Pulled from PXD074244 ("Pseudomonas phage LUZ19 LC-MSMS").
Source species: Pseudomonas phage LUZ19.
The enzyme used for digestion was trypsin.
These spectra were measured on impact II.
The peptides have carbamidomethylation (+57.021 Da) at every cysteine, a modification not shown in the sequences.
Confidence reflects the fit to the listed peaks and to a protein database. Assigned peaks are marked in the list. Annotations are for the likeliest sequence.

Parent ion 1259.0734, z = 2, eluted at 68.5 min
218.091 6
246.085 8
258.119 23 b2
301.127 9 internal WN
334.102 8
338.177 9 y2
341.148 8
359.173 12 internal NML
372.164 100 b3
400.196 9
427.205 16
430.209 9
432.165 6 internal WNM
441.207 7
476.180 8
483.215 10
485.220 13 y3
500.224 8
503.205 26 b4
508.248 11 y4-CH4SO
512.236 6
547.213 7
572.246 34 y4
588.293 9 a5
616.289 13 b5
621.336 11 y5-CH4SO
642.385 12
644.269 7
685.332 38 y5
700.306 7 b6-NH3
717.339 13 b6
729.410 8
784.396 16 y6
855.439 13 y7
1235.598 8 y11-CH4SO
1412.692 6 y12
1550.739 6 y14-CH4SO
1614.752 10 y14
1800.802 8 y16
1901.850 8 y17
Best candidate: AWNMLTGESDLSNNEAVLSM[Oxidation]YR
Reliability: high, 99%
Modified residues: oxidation on M20 | Calculated monoisotopic mass: 2516.1312 Da | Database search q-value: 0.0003 | Species: Pseudomonas phage | Observed mass: 2516.132 Da